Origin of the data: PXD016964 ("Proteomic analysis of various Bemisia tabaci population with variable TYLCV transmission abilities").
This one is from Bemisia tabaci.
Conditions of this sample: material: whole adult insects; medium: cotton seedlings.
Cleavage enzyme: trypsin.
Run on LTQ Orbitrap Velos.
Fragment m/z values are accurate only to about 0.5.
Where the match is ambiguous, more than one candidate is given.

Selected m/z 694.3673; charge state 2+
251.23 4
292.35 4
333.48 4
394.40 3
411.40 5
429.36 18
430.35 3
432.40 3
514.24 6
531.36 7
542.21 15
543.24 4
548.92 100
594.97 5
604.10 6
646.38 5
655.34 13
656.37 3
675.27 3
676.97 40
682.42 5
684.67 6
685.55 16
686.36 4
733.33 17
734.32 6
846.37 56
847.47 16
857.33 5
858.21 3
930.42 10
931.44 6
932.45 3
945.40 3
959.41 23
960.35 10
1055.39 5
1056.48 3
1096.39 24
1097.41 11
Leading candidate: YQHILSDVVGEK [confident]
PTMs: none
Molecular formula: C62H98N16O20
Monoisotopic mass: 1386.7143 Da
Mass error: +4.1 ppm
Share of listed intensity explained: 75%
Backbone bonds with an ion: 8 of 11
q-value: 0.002
Taxon: Bemisia tabaci
Observed mass: 1386.720 Da
Fragment annotation:
251.23 4 n/a
292.35 4 n/a
333.48 4 n/a
394.40 3 n/a
411.40 5 n/a
429.36 18 b3 or b7^2
430.35 3 n/a
432.40 3 y4
514.24 6 n/a
531.36 7 y5
542.21 15 b4
543.24 4 b4 isotope
548.92 100 y10^2
594.97 5 n/a
604.10 6 n/a
646.38 5 y6
655.34 13 b5
656.37 3 b5 isotope
675.27 3 n/a
676.97 40 n/a
682.42 5 n/a
684.67 6 n/a
685.55 16 parent-H2O^2
686.36 4 n/a
733.33 17 y7
734.32 6 y7 isotope
846.37 56 y8
847.47 16 y8 isotope
857.33 5 b7
858.21 3 b7 isotope
930.42 10 n/a
931.44 6 n/a
932.45 3 n/a
945.40 3 n/a
959.41 23 y9
960.35 10 y9 isotope
1055.39 5 b9
1056.48 3 b9 isotope
1096.39 24 y10
1097.41 11 y10 isotope